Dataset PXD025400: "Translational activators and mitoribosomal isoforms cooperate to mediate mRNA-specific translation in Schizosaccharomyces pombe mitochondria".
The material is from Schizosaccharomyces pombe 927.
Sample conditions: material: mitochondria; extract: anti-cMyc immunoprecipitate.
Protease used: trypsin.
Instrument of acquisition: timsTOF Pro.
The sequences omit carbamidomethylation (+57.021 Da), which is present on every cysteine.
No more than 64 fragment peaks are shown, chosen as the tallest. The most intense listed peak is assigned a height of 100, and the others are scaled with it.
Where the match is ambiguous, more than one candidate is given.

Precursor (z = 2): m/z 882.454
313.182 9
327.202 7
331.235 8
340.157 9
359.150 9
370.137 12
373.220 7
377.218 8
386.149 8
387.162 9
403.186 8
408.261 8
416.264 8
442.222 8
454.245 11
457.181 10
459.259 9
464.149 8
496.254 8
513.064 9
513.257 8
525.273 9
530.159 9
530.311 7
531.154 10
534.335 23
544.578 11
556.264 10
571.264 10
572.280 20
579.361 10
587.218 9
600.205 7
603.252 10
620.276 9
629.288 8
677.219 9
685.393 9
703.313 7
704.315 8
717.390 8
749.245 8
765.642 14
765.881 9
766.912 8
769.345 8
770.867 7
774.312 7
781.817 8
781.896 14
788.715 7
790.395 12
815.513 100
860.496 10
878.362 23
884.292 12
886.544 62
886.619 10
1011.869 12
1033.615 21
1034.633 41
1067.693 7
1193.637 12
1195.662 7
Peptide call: IAQEECFAPIALVFR
Match confidence: 99%
Calculated monoisotopic mass: 1762.9076 Da
Intensity explained: 38%
Bond coverage: 8 of 14
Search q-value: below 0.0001
Protein: Putative aldehyde dehydrogenase-like protein C21C3 (SPBC21C3.15c, Q9P7K9)
Position in protein: 370-384
Species: Schizosaccharomyces pombe
Measured neutral mass: 1762.893 Da
Annotated peaks: 815.513 (y7); 886.544 (y8); 878.362 (b7); 534.335 (y4); 1033.615 (y9); 781.896 (y13-NH3(2+)); 1193.637 (y10); 790.395 (y13(2+)); 571.264 (b5); 313.182 (b3); 442.222 (b4); 408.261 (y7(2+))